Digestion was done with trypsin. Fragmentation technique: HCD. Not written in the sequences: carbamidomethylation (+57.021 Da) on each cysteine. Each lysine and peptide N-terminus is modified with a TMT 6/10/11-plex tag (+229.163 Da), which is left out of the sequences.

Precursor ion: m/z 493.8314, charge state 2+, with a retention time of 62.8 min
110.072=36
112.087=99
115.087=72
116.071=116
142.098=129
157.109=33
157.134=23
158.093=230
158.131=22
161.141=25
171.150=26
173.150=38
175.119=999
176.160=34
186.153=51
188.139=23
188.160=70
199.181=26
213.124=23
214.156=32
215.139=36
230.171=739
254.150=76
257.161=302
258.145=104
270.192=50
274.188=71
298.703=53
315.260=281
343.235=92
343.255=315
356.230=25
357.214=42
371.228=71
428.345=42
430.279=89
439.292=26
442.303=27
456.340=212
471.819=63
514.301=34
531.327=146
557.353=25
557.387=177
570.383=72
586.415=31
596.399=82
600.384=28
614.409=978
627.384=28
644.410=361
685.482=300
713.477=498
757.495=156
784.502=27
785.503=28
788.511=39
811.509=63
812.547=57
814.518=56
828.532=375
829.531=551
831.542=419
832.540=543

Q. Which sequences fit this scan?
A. ILTGVVR [0.99]

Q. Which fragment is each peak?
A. {"imm R-NH3": 112.087, "y1-H2O": 157.109, "y1-NH3": 158.093, "y1": 175.119, "internal LT": 215.139, "tag ion": 230.171, "y2-NH3": 257.161, "internal TGV": 258.145, "y2": 274.188, "a1": 315.260, "b1": 343.255, "y3-NH3": 356.230, "internal TGVV": 357.214, "internal LTGV": 371.228, "a2": 428.345, "y4": 430.279, "b2": 456.340, "y5-NH3": 514.301, "y5": 531.327, "b3": 557.387, "a4": 586.415, "b4-H2O": 596.399, "b4": 614.409, "y6-NH3": 627.384, "y6": 644.410, "a5": 685.482, "b5": 713.477, "b6": 812.547}

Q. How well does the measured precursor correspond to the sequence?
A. Against the calculated m/z of 493.8316, the error is -0.5 ppm.

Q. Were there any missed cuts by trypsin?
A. Missed sites: 0.

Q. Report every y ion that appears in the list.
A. y1, y2, y4, y5 and y6.

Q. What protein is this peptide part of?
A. Small ribosomal subunit protein uS17 (RpS11, Q0E9B6), residues 69 to 75; the same sequence is also encoded elsewhere (other genes: 1).